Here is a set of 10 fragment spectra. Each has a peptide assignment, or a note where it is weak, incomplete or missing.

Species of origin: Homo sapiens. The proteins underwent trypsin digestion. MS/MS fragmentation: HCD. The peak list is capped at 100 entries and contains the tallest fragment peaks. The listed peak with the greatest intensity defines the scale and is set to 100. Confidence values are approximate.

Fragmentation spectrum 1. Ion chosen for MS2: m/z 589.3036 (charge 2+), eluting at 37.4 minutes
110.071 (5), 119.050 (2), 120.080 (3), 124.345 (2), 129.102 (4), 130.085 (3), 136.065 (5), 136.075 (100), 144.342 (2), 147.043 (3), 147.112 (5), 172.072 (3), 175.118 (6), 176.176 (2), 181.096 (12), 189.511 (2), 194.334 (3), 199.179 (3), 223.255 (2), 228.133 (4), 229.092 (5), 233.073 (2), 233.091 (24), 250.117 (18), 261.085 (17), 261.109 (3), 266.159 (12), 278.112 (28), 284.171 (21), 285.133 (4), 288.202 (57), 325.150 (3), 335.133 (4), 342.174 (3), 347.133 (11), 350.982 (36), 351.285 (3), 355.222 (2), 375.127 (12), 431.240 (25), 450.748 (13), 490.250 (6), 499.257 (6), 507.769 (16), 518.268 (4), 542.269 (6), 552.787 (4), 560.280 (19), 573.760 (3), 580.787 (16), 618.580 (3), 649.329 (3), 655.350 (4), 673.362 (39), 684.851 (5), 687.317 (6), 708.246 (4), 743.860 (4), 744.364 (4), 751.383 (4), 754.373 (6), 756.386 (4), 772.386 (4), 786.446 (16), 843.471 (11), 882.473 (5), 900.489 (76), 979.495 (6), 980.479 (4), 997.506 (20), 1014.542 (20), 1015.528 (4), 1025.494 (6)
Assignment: YNGGLLEFHK (confidence 99%)
PTMs: none | Calculated mass: 1176.5928 Da | Matched intensity: 64%
Identified fragments: y1 (147.112), y2 (284.171), y3 (431.240), y4 (560.280), y5 (673.362), y6 (786.446), y7 (843.471), y8 (900.489), y8++ (450.748), y9++ (507.769), b2 (278.112), b3 (335.133), y1-H2O (129.102), y1-NH3 (130.085), y2-H2O (266.159), y4-H2O (542.269), y5-H2O (655.350), y8-H2O (882.473), y9-NH3 (997.506), y9-NH3++ (499.257), b2-NH3 (261.085), b4-NH3 (375.127), a2 (250.117), precursor-NH3++ (580.787), int. NG (172.072), int. GGL (228.133), int. NGG (229.092), int. FH (285.133), int. NGGL (342.174), imm. H (110.071), imm. F (120.080), imm. Y (136.075)

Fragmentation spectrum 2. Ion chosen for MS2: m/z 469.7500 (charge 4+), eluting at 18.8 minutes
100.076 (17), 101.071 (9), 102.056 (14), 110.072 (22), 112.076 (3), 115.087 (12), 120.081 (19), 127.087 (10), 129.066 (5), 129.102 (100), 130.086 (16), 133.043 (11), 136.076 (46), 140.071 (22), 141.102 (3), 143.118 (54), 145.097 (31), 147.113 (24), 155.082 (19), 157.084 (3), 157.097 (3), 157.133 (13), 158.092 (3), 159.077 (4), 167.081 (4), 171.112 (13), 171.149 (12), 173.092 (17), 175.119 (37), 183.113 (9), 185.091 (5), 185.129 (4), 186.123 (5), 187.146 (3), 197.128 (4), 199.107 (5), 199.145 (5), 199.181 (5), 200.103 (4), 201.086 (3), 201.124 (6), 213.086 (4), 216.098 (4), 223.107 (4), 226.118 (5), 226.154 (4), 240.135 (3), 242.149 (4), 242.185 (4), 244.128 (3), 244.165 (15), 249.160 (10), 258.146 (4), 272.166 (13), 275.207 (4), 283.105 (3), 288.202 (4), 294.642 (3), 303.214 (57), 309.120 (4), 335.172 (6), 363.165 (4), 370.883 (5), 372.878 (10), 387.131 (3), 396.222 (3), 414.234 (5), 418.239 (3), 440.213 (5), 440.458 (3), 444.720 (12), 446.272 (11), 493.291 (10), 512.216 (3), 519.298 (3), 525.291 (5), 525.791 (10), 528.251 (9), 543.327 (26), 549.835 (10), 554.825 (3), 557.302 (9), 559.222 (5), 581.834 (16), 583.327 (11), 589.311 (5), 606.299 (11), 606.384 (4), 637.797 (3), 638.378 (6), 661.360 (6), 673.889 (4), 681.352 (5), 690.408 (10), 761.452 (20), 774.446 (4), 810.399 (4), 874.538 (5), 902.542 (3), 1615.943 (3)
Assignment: ETNNAAIIM(+15.99)KIDKDKR (confidence 90%)
PTMs: oxidation on M9 | Calculated mass: 1874.9884 Da | Matched intensity: 18%
Identified fragments: y1 (175.119), y2 (303.214), y3 (418.239), y5 (661.360), y6 (774.446), y7 (902.542), y8++ (525.291), y9++ (581.834), y10++ (638.378), y11++ (673.889), y1-NH3 (158.092), y8-CH4SO++ (493.291), y9-CH4SO++ (549.835), b2-H2O (213.086), b5-H2O (512.216), b8-NH3 (810.399), a1 (102.056)

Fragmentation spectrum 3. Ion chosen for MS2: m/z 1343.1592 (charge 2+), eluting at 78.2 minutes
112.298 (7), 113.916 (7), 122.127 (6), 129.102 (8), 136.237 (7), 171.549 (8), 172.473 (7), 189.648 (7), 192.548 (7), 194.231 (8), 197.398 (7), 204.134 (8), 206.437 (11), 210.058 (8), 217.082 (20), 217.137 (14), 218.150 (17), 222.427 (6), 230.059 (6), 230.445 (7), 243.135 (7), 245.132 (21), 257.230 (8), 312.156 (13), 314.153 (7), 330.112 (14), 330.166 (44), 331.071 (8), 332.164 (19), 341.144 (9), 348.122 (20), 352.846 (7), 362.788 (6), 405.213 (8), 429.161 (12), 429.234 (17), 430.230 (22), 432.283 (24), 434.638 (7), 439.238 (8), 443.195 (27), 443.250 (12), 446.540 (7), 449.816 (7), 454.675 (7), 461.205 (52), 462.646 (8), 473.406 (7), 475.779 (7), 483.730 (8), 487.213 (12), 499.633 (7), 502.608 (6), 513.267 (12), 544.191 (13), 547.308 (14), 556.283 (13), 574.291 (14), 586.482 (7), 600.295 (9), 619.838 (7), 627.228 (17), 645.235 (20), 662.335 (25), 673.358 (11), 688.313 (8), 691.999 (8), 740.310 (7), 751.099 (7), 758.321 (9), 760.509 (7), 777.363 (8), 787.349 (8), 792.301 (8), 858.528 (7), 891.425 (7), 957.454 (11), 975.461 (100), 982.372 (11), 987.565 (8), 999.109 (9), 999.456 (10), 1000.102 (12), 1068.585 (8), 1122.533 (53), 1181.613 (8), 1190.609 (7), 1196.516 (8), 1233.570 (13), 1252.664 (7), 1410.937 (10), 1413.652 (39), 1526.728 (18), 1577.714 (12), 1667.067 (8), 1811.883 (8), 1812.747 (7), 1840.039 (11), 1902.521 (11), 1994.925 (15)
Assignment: LMSELVSNGVQIYQFPTDDDTIAK isolated at M+1 (confidence 55%) or LMSELVSN(+0.98)GVQIYQFPTDDDTIAK (confidence 25%) or LMSELVSNGVQ(+0.98)IYQFPTDDDTIAK (confidence 10%)
Identified fragments (first sequence): y2 (218.150), y4 (432.283), y5 (547.308), y6 (662.335), y7 (777.363), y9 (975.461), y10 (1122.533), y12 (1413.652), y13 (1526.728), b2 (245.132), b3 (332.164), b4 (461.205), b5 (574.291), b6 (673.358), y1-H2O (129.102), y9-H2O (957.454), y11-NH3 (1233.570), y18-NH3 (1994.925), b3-H2O (314.153), b4-H2O (443.195), b5-H2O (556.283), a2 (217.137), int. SE (217.082), int. EL (243.135), int. SEL-H2O (312.156), int. MSE-H2O (330.112), int. SEL (330.166), int. MSE (348.122), int. QIY (405.213), int. PTDD (429.161), int. SELV (429.234), int. PTDDD (544.191), int. PTDDDT (645.235)

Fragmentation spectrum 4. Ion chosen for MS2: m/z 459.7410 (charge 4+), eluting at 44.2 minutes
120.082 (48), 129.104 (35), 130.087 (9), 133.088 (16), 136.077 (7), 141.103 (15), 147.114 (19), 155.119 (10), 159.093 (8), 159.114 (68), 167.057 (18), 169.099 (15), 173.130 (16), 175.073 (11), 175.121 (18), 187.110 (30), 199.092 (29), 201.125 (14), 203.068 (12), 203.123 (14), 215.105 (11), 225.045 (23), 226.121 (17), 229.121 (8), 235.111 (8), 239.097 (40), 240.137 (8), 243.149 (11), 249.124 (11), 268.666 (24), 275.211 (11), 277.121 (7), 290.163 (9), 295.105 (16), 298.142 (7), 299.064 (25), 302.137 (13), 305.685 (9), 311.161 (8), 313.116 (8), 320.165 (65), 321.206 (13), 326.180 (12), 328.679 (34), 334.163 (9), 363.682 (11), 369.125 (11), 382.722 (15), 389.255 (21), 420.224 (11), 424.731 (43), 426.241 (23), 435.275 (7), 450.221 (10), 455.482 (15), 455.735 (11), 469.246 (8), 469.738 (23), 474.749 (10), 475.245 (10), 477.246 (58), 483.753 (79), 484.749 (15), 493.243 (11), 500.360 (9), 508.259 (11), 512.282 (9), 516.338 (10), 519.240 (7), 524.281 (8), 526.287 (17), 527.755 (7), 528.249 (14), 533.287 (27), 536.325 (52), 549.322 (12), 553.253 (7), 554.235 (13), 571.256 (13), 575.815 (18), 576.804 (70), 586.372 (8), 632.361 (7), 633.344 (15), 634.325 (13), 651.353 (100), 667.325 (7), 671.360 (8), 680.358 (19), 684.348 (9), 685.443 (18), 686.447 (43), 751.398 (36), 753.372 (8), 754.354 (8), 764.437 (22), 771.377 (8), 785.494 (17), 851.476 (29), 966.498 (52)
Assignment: (+42.01)-RKDEISVDSLDFNKK (confidence 90%)
PTMs: acetylation on the N-terminus | Calculated mass: 1834.9425 Da | Matched intensity: 37%
Identified fragments: y1 (147.114), y2 (275.211), y3 (389.255), y4 (536.325), y4++ (268.666), y5 (651.353), y5++ (326.180), y6 (764.437), y6++ (382.722), y7 (851.476), y7++ (426.241), y8 (966.498), y8++ (483.753), y9++ (533.287), y10++ (576.804), y11++ (633.344), y1-H2O (129.104), y1-NH3 (130.087), y5-NH3 (634.325), y8-H2O++ (474.749), y8-NH3++ (475.245), y9-H2O++ (524.281), int. SVD (302.137), imm. F (120.082)

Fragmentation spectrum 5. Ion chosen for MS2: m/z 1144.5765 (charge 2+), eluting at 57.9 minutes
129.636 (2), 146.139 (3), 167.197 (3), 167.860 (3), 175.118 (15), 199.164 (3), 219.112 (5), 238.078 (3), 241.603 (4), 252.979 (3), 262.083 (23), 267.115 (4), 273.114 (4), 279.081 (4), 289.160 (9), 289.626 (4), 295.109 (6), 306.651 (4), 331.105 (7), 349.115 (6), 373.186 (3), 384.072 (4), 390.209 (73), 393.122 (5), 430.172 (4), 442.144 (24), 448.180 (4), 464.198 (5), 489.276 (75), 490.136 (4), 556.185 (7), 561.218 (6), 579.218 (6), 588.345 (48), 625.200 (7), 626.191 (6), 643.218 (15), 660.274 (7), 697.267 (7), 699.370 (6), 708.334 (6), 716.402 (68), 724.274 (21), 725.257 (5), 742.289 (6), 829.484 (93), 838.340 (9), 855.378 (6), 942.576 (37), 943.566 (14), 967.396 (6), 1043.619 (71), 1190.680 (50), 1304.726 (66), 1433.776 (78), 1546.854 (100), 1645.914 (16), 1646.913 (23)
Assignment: YMM(+15.99)NSVLENFTILQVVTNR (confidence 95%)
PTMs: oxidation on M3 | Calculated mass: 2287.1341 Da | Matched intensity: 91%
Identified fragments: y1 (175.118), y2 (289.160), y3 (390.209), y4 (489.276), y5 (588.345), y6 (716.402), y7 (829.484), y8 (942.576), y9 (1043.619), y10 (1190.680), y11 (1304.726), y12 (1433.776), y13 (1546.854), y14 (1645.914), b2 (295.109), b3 (442.144), b4 (556.185), b5 (643.218), b6 (742.289), b7 (855.378), y3-NH3 (373.186), y6-NH3 (699.370), b5-CH4SO (579.218), b5-H2O (625.200), b5-NH3 (626.191), b6-H2O (724.274), b6-NH3 (725.257), b7-NH3 (838.340), b8-NH3 (967.396), a2 (267.115), int. M(+15.99)N (262.083), int. MM(+15.99) (279.081), int. M(+15.99)NS-H2O (331.105), int. M(+15.99)NS (349.115), int. MM(+15.99)N (393.122), y14 M+1 (1646.913)

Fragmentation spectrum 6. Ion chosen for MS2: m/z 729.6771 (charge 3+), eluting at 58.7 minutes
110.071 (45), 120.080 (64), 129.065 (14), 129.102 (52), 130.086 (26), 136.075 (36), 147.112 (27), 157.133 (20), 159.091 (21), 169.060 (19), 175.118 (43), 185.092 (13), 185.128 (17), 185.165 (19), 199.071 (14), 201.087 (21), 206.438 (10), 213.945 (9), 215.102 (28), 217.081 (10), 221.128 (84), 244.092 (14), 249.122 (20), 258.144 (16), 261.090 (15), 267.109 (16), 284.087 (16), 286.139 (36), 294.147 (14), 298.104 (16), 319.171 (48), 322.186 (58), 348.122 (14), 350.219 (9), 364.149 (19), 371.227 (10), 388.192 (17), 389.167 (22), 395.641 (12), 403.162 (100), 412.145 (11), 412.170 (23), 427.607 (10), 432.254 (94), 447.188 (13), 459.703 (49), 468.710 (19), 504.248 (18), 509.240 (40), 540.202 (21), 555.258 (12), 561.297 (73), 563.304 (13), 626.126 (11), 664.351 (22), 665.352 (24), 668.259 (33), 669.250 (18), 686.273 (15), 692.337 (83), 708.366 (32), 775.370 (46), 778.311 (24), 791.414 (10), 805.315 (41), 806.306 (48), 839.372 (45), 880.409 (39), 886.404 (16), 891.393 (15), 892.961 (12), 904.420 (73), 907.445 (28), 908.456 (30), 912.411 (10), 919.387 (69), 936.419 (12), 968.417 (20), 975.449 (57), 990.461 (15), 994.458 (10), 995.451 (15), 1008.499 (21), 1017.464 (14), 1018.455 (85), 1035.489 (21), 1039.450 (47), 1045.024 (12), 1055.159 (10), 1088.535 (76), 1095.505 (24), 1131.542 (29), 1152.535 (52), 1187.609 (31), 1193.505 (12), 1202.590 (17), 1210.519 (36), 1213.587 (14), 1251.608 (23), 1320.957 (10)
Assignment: QGENQEHLVIAEM(+15.99)MELGSR (confidence 98%)
PTMs: oxidation on M13 | Calculated mass: 2186.0096 Da | Matched intensity: 59%
Identified fragments: y1 (175.118), y3 (319.171), y4 (432.254), y5 (561.297), y6 (692.337), y7 (839.372), y8 (968.417), y9 (1039.450), y10 (1152.535), y11 (1251.608), b6 (686.273), b7++ (412.170), b8 (936.419), b8++ (468.710), b9 (1035.489), y7-CH4SO (775.370), y8-CH4SO (904.420), y9-CH4SO (975.449), y10-CH4SO (1088.535), y11-CH4SO (1187.609), b2-NH3 (169.060), b3-NH3 (298.104), b4-NH3 (412.145), b5-NH3 (540.202), b6-H2O (668.259), b6-NH3 (669.250), b7-H2O (805.315), b7-NH3 (806.306), b7-H2O++ (403.162), b8-NH3 (919.387), b8-H2O++ (459.703), b9-H2O (1017.464), b9-NH3 (1018.455), b9-H2O++ (509.240), b10-NH3 (1131.542), int. IA-CO (157.133), int. IA (185.128), int. AE (201.087), int. EN (244.092), int. LGS (258.144), int. ME (261.090), int. EH (267.109), int. AEM(+15.99) (348.122), int. HLV (350.219), imm. H (110.071)

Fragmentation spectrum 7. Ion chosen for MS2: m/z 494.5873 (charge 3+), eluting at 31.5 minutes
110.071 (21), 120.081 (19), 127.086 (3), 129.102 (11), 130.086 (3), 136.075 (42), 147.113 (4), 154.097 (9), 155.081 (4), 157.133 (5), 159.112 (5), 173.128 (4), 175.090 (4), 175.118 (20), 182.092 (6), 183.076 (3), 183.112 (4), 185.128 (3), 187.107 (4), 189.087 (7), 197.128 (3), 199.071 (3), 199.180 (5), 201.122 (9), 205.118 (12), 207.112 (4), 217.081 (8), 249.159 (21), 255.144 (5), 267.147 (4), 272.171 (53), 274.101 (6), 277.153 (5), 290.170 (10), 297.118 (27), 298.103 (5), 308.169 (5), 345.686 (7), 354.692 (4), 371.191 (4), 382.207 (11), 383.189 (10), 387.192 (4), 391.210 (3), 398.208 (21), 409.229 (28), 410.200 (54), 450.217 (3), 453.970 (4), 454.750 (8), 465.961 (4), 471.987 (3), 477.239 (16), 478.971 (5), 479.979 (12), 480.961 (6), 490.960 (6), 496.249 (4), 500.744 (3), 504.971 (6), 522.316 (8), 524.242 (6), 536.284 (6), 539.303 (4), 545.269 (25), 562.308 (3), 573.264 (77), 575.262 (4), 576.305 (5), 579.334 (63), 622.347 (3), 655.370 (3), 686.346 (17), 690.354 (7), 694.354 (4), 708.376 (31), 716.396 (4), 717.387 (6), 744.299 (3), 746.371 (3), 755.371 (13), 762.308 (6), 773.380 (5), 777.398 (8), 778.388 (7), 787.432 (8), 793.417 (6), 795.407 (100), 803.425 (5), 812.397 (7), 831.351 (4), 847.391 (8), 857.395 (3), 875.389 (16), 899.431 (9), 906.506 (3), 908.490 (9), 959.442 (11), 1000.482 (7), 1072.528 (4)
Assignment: (-17.03)-QADLYISEGLHPR (confidence 90%)
PTMs: cyclisation to pyroglutamate on the N-terminus | Calculated mass: 1480.7310 Da | Matched intensity: 49%
Identified fragments: y1 (175.118), y2 (272.171), y3 (409.229), y3++ (205.118), y4 (522.316), y5 (579.334), y5++ (290.170), y6 (708.376), y6++ (354.692), y7 (795.407), y7++ (398.208), y8 (908.490), y8++ (454.750), y9++ (536.284), b2 (183.076), b3 (298.103), y2-NH3 (255.144), y5-NH3 (562.308), y6-H2O++ (345.686), y7-H2O (777.398), y7-NH3 (778.388), a2 (155.081), int. IS-CO (173.128), int. IS-H2O (183.112), int. SE-CO (189.087), int. SE-H2O (199.071), int. IS (201.122), int. SE (217.081), int. LY-CO (249.159), int. SEG (274.101), int. LY (277.153), int. GLH (308.169), imm. H (110.071), imm. Y (136.075)

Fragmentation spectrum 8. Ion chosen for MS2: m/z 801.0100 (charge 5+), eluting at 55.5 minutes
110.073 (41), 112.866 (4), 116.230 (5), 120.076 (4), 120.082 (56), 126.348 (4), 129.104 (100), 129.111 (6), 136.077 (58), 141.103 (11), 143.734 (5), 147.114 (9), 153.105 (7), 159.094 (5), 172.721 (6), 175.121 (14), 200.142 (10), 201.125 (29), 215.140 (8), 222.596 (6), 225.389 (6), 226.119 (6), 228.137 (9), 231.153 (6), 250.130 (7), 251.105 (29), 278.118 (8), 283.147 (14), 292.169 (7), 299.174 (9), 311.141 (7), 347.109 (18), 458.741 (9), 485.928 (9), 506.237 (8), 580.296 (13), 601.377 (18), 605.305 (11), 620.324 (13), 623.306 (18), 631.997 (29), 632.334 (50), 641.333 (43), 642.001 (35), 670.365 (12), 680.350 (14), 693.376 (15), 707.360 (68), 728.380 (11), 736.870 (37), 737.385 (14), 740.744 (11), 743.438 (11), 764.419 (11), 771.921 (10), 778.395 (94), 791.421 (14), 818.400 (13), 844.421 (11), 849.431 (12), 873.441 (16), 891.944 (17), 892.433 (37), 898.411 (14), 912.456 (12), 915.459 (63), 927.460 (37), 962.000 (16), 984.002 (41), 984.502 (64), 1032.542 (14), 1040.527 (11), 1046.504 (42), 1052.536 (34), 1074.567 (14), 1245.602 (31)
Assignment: DYKQALKYFNLASQGGHILAFYNLAQMHASGTGVMR (confidence 90%)
PTMs: none | Calculated mass: 3999.9876 Da | Matched intensity: 57%
Identified fragments: y1 (175.121), y6 (620.324), y7 (707.360), y8 (778.395), y9 (915.459), y10 (1046.504), y12 (1245.602), y12++ (623.306), y14++ (736.870), y15++ (818.400), y16++ (891.944), y17++ (927.460), y18++ (984.002), y19++ (1040.527), y24+++ (849.431), b12++ (728.380), b12+++ (485.928), b13++ (771.921), b17+++ (641.333), b19++ (1074.567), a2 (251.105), int. NL-CO (200.142), int. NL (228.137), int. YN (278.118), int. YF-CO (283.147), int. YK (292.169), int. NLA (299.174), int. YF (311.141), imm. H (110.073), imm. F (120.082), imm. Y (136.077), y18++ M+1 (984.502)

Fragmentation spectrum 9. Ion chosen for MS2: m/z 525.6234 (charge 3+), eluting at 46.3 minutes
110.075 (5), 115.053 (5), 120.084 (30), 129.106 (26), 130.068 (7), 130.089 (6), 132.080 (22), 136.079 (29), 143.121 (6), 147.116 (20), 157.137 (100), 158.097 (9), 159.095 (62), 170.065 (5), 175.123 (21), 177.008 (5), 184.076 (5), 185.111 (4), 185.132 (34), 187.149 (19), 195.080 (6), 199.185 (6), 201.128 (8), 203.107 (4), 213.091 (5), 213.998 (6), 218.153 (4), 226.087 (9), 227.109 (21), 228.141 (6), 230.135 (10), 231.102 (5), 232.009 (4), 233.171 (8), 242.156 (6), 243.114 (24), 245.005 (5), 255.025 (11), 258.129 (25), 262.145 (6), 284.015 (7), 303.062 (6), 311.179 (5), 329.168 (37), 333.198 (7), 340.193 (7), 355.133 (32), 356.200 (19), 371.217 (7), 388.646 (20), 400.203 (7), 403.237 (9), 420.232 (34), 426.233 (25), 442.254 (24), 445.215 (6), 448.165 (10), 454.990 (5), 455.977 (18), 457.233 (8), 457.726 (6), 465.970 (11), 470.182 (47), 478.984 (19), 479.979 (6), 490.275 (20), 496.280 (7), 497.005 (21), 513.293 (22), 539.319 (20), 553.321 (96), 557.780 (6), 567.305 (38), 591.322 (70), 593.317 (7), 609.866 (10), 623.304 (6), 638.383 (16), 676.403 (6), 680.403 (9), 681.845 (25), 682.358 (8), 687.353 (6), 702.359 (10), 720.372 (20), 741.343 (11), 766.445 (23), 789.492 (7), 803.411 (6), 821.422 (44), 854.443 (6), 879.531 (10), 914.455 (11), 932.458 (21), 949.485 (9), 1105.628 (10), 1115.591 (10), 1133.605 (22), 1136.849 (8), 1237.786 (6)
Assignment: NQLLPELQVIHNR isolated at M+1 (confidence 90%)
PTMs: none | Calculated mass: 1572.8736 Da | Matched intensity: 19%
Identified fragments: y1 (175.123), y3 (426.233), y4 (539.319), y5 (638.383), y6 (766.445), y7 (879.531), y9 (1105.628), y9++ (553.321), y10++ (609.866), b2 (243.114), b3 (356.200), y1-NH3 (158.097), y5-NH3++ (311.179), y8-NH3++ (496.280), b2-NH3 (226.087), imm. H (110.075)

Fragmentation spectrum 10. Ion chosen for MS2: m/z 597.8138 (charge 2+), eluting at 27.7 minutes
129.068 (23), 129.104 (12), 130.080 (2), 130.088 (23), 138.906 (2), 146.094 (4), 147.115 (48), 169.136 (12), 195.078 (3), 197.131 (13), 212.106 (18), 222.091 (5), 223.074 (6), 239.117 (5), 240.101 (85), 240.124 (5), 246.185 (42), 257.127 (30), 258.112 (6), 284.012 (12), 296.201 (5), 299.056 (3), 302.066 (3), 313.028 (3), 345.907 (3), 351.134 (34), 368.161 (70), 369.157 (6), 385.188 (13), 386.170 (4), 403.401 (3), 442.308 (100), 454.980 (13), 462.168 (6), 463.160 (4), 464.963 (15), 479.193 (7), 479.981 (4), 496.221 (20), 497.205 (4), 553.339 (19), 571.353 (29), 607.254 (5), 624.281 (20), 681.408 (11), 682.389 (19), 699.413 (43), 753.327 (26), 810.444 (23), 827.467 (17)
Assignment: (-17.03)-QQQQQEPVVK (confidence 99%)
PTMs: cyclisation to pyroglutamate on the N-terminus | Calculated mass: 1193.6041 Da | Matched intensity: 86%
Identified fragments: y1 (147.115), y2 (246.185), y4 (442.308), y5 (571.353), y6 (699.413), y7 (827.467), b2 (240.101), b3 (368.161), b4 (496.221), b5 (624.281), b6 (753.327), y1-H2O (129.104), y1-NH3 (130.088), y5-H2O (553.339), y6-H2O (681.408), y6-NH3 (682.389), y7-NH3 (810.444), b2-H2O (222.091), b2-NH3 (223.074), b3-NH3 (351.134), b4-NH3 (479.193), b5-NH3 (607.254), a2 (212.106), int. PV-CO (169.136), int. PV (197.131), int. QQ (257.127), int. QE (258.112), int. PVV (296.201), int. QQQ (385.188), int. QQE (386.170)